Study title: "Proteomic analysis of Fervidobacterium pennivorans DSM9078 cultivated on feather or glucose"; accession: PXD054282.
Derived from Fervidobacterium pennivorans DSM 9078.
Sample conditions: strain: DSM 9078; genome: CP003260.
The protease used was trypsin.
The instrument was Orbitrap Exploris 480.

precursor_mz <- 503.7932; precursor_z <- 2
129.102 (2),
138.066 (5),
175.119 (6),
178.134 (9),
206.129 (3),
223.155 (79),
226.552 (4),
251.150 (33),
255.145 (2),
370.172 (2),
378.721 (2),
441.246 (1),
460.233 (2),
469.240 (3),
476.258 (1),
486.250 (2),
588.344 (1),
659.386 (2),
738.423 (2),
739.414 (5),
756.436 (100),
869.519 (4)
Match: HIPASNVLR
Confidence in the match: confident
Calculated mass: 1005.5720 Da; Explained intensity: 88%; Cleavages seen: 5 of 8; Protein's organism: Fervidobacterium pennivorans; Precursor neutral mass: 1005.572 Da; Order taken from the database: S5-L8
Peak annotations:
| m/z | ion |
|---|---|
| 756.44 | y7 |
| 223.16 | a2 |
| 251.15 | b2 |
| 175.12 | y1 |
| 739.41 | y7-NH3 |
| 869.52 | y8 |
| 469.24 | int. PASNV |
| 378.72 | y7 2+ |
| 738.42 | y7-H2O |
| 370.17 | int. PASN |
| 659.39 | y6 |
| 588.34 | y5 |